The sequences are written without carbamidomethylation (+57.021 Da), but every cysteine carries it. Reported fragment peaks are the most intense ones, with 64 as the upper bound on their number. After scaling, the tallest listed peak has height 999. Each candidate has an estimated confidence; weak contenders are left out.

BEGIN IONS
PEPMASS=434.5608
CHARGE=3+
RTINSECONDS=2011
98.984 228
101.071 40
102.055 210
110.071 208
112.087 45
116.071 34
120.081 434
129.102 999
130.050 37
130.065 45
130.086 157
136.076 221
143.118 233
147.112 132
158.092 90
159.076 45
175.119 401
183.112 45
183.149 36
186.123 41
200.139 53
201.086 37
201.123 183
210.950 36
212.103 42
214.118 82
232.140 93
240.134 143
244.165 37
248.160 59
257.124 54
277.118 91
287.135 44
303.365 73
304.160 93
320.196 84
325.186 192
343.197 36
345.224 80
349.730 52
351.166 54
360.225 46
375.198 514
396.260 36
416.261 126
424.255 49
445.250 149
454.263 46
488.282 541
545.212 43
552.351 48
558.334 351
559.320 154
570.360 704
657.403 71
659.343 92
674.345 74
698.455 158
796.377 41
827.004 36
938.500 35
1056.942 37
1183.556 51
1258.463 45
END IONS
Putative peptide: QKEIEDALAER (confidence 99%)
PTMs: none
Molecular formula: C54H92N16O21
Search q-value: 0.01
Taxon: Schistosoma mansoni
Stretches of unproven order: Q1-E5
Fragment assignments: {"488.28": "y4", "375.20": "y3", "120.08": "b2-H2O²⁺", "175.12": "y1", "102.06": "imm(E)", "559.32": "y5", "240.13": "b2-NH3", "304.16": "y2", "158.09": "y1-NH3", "674.35": "y6", "112.09": "imm(R-NH3)", "287.14": "y2-NH3", "796.38": "b7-H2O", "101.07": "a1"}
Likely co-fragmented peptide: NPVLNVGR/2 at m/z 434.75, with b2 212.10, y2 232.14, b4 424.26, y4 445.25, y5 558.33, y6 657.40

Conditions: The sample analysed here came from Schistosoma mansoni. Experimental condition: material: esophageal fragment of adult worm; time: adult, 45 days after mouse infection. The peptides come from proteins digested with trypsin. Mass spectrometer: Q Exactive HF.